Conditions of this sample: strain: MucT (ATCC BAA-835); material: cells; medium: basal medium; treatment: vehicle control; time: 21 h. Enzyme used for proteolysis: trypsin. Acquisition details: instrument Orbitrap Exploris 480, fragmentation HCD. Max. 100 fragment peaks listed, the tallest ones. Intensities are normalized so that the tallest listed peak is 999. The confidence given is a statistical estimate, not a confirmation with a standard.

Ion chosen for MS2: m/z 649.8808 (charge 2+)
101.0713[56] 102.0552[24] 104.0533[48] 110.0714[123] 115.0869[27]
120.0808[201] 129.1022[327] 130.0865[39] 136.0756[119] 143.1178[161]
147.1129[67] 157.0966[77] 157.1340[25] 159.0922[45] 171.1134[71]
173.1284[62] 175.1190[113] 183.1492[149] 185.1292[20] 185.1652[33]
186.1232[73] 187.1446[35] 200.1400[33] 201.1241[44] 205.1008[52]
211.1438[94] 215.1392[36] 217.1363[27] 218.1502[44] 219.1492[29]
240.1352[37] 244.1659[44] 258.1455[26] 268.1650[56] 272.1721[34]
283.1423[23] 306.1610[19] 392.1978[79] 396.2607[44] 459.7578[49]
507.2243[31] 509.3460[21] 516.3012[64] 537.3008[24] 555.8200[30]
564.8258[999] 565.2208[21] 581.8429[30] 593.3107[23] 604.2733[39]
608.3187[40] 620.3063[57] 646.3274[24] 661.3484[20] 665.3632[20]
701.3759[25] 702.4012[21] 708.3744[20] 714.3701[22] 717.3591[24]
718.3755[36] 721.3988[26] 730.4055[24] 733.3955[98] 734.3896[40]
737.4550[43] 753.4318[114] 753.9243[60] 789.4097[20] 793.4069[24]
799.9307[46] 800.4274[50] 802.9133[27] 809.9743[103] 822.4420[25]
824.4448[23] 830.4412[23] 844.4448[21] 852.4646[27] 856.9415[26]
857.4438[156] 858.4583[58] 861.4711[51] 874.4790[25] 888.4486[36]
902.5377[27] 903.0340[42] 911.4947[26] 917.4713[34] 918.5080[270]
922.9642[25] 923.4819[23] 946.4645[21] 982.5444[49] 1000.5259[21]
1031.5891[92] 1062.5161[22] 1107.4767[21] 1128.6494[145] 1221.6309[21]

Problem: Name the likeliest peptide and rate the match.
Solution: GIPLGKLLDCAAK - 99%

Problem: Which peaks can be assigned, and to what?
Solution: y1 +K = 147.1129 | y2 +A = 218.1502 | y4 +CA = 392.1978 | y5 +D = 507.2243 | y6 +L = 620.3063 | y7 +L = 733.3955 | y9 +GK = 918.5080 | y9²⁺ = 459.7578 | y10 +L = 1031.5891 | y10²⁺ = 516.3012 | y11 +P = 1128.6494 | y11²⁺ = 564.8258 | b2 +GI = 171.1134 | b3 +P = 268.1650 | y1-H2O = 129.1022 | y1-NH3 = 130.0865 | y2-H2O = 200.1400 | y2-NH3 = 201.1241 | y11-H2O²⁺ = 555.8200 | a2 = 143.1178 | internal PLGK = 396.2607 | internal PLGKL = 509.3460

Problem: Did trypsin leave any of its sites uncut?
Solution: After K6; 1 in total.